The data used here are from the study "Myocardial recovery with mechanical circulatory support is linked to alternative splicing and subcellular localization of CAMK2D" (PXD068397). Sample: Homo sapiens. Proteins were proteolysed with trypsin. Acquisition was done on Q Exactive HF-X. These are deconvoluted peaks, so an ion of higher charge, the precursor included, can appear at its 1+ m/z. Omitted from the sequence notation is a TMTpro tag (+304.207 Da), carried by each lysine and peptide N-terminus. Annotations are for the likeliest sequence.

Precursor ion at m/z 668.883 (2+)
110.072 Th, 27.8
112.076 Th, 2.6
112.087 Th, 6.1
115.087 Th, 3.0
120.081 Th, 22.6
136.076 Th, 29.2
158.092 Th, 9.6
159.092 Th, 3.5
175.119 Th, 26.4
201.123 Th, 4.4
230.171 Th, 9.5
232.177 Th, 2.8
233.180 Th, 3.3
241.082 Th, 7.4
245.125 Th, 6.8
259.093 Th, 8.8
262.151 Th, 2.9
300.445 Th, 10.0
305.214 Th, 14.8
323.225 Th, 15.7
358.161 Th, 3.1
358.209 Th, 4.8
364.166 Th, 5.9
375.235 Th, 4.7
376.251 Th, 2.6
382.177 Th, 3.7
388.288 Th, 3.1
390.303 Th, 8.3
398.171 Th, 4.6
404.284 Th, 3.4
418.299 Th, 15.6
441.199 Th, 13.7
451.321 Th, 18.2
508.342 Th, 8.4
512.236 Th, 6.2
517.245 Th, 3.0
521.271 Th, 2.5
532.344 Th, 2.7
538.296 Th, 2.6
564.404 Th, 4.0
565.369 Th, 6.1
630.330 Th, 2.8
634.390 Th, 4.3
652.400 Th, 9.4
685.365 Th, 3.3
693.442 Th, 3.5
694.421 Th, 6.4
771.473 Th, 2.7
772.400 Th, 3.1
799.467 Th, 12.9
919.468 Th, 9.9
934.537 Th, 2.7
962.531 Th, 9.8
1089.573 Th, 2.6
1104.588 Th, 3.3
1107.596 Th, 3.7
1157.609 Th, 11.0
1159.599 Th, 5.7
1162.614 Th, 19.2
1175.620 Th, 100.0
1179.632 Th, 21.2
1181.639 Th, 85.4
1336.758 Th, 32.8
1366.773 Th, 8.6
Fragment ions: 175.119 y1 +R, 262.151 y2 +S, 375.235 y3 +L, 538.296 y4 +Y, 685.365 y5 +F, 772.400 y6 +S, 919.468 y7 +F, 418.299 b1 +I, 565.369 b2 +F, 652.400 b3 +S, 799.467 b4 +F, 962.531 b5 +Y, 158.092 y1-NH3, 245.125 y2-NH3, 358.209 y3-NH3, 521.271 y4-NH3, 634.390 b3-H2O, 390.303 a1, 771.473 a4, 934.537 a5, 1336.758 prec, 364.166 int FSF-H2O, 382.177 int FSF, 398.171 int SFY, 112.087 immonium R-NH3, 120.081 immonium F, 136.076 immonium Y, 305.214 cleaved tag
ID: IFSFYLSR
Chance of being right: 0.99
Modified residues: only the fixed ones
Molecular formula: C59[13C]7H98N12[15N]2O15
Monoisotopic mass: 1335.7512 Da
Share of listed intensity explained: 38%
Bonds covered: 7 of 7
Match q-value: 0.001
Protein match: Cathepsin D (CTSD, P07339)
Location: 228-235
Taxon: Homo sapiens
Measured neutral mass: 1335.751 Da